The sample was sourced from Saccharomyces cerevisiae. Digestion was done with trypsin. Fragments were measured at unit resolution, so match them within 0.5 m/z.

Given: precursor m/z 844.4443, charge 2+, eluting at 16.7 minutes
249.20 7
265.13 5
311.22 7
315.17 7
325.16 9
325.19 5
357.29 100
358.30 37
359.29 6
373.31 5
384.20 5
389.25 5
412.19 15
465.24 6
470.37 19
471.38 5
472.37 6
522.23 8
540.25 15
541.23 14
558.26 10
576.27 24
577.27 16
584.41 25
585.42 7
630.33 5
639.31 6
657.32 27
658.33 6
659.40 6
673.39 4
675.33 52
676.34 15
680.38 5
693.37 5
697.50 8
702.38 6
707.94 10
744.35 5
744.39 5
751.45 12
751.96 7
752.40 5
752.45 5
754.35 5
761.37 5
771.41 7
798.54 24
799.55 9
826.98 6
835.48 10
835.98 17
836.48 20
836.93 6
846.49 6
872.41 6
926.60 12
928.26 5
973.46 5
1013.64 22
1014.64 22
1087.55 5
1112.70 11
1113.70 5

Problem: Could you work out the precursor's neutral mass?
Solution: Evaluating 2 × (m/z − 1.00728) gives 1686.874 Da.

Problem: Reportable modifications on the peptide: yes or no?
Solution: No, none.

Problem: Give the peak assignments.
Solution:
y3	357.29
y4	470.37
y4 M+1	471.38
b6-H2O	558.26
b6	576.27
y5	584.41
y5 M+1	585.42
b7-H2O	657.32
b7	675.33
b7 M+1	676.34
y6-NH3	680.38
y6	697.50
y13++	707.94
b8-H2O	744.39
y14++	751.45
y7	798.54
y7 M+1	799.55
precursor-H2O++	835.48
b9-H2O	872.41
y8	926.60
b10-H2O	973.46
y9	1013.64
b11-NH3	1087.55
y10	1112.70
y10 M+1	1113.70

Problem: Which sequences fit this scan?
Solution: EGSSSQVSQTLNIPIK, 0.99

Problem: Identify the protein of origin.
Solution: ISWI one complex protein 2 (IOC2, Q12072), residues 258 to 273.